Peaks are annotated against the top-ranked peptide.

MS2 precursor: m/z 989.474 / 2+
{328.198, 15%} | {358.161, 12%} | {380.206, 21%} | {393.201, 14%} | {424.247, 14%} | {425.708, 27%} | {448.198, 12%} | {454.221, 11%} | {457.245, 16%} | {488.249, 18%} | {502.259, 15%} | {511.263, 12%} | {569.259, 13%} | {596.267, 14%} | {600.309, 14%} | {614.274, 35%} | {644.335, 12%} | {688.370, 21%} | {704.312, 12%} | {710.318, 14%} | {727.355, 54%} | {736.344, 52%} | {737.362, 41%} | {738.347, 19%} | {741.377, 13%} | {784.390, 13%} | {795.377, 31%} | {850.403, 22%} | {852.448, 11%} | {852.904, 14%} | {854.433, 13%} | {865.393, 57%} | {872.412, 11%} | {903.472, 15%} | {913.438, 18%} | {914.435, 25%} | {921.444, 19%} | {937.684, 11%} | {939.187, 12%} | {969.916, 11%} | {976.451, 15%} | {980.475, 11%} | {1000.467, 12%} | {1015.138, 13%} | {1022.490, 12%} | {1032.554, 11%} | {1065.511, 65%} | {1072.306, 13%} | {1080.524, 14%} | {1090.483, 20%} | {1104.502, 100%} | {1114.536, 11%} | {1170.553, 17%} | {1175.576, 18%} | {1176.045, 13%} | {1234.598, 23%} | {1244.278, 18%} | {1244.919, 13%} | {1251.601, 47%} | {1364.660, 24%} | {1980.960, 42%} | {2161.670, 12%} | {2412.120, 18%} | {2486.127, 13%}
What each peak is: 736.344 = y6+; 865.393 = y7+ +E; 1065.511 = y9+ +SL; 1251.601 = y10+ +W; 1364.660 = y11+ +I; 614.274 = b6+; 727.355 = b7+ +I; 913.438 = b8+ +W; 1000.467 = b9+ +S; 738.347 = y12-H2O++; 852.904 = y14-NH3++; 596.267 = b6-H2O+; 710.318 = b7-NH3+; 980.475 = p-H2O++; 358.161 = internal-VEE
Peptide: GAQVEEIWSLEPESFEK, probability 0.90
Modifications: none | Chemical formula: C89H132N20O31 | Calculated mass: 1976.9367 Da | Bonds covered: 6 of 16 | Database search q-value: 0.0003 | Protein match: Ubiquitin carboxyl-terminal hydrolase isozyme L5 (Uchl5, Q9WUP7) | Species: Mus musculus

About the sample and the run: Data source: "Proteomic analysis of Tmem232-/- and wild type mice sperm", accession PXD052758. The analysed material came from Mus musculus. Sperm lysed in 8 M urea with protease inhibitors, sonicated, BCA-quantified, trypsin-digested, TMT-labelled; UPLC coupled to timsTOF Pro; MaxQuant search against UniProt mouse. Conditions of this sample: material: sperm from caudal epididymis; time: 8 weeks old; multiplexed genotypes: Tmem232 knockout and wild type. Proteolytic enzyme: trypsin. Acquisition was done on timsTOF Pro. These are deconvoluted peaks, so an ion of higher charge, the precursor included, can appear at its 1+ m/z.